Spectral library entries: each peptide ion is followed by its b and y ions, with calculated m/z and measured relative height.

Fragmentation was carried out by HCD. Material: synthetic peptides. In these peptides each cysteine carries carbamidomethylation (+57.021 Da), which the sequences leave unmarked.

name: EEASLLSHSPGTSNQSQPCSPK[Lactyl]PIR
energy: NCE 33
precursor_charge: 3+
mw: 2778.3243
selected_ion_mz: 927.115
mz_values: [175.119,259.092,330.130,341.716,385.256,417.162,526.256,682.425,769.457,867.421,954.453,1209.575,1296.607,1538.708]
intensity_values: [54,45,16,22,98,11,64,100,96,16,61,24,23,18]
ann: ["y1","b2","b3","y5^2","y3","b4","b10^2","y5","y6","b8","b9","b12","b13","b15"]

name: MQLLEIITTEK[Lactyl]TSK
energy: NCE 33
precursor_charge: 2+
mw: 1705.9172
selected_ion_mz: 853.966
mz_values: [147.113,234.145,260.106,335.193,373.190,486.274,535.309,615.317,664.351,728.401,765.399,866.447,979.531,1092.615,1221.657,1334.741,1447.825]
intensity_values: [5,5,100,12,56,7,20,11,11,6,16,44,48,32,41,29,19]
ann: ["y1","y2","b2","y3","b3","b4","y4","b5","y5","b6","y6","y7","y8","y9","y10","y11","y12"]

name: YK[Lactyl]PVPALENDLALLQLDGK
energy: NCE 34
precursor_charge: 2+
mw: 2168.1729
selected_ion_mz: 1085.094
mz_values: [147.113,204.134,319.161,364.187,432.245,461.239,560.304,560.308,673.388,786.472,805.443,805.445,857.509,970.593,1199.663,1328.706,1441.790,1609.880,1609.884,1806.001]
intensity_values: [11,13,16,100,14,15,23,23,18,18,31,31,21,12,11,11,9,43,43,11]
ann: ["y1","y2","y3","b2","y4","b3","y5","b4","y6","y7","y15^2","b14^2","y8","y9","y11","y12","y13","y15","b14","y17"]